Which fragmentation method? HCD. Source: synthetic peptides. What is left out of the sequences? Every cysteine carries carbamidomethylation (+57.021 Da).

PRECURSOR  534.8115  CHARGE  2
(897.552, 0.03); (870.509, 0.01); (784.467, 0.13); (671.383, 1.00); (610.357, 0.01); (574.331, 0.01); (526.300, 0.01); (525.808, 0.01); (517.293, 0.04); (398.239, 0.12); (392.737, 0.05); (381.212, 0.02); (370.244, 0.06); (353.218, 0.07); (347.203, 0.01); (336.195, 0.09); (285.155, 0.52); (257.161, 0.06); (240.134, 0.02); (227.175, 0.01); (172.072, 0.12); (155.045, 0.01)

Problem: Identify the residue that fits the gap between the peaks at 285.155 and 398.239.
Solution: The gap amounts to 113.084; the matching residue is leucine or isoleucine (L/I) at residue mass 113.084.

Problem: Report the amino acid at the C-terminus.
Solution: Arginine (R).

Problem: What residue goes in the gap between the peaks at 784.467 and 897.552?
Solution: Observed 113.085, residue mass 113.084, matched to leucine or isoleucine (L/I).

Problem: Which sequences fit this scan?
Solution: GNLLPNLTAR
ID confidence: near certain

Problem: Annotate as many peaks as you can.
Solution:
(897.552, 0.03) y8; (870.509, 0.01) ?; (784.467, 0.13) y7; (671.383, 1.00) y6; (610.357, 0.01) ?; (574.331, 0.01) y5; (526.300, 0.01) prec-NH3++; (525.808, 0.01) prec-H2O++; (517.293, 0.04) ?; (398.239, 0.12) b4; (392.737, 0.05) y7++; (381.212, 0.02) b4-NH3; (370.244, 0.06) a4; (353.218, 0.07) ?; (347.203, 0.01) y3; (336.195, 0.09) y6++; (285.155, 0.52) b3; (257.161, 0.06) a3; (240.134, 0.02) ?; (227.175, 0.01) int(LL); (172.072, 0.12) b2; (155.045, 0.01) b2-NH3

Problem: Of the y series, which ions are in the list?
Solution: y3, y5, y6, y7 and y8.

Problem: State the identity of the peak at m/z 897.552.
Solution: The signal at m/z 897.552 is annotated y8: the last 8 residues (LLPNLTAR), charge 1+.

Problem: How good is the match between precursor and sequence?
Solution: We calculate m/z 534.8116, so the error is -0.3 ppm.

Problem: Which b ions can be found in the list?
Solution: b2, b3 and b4.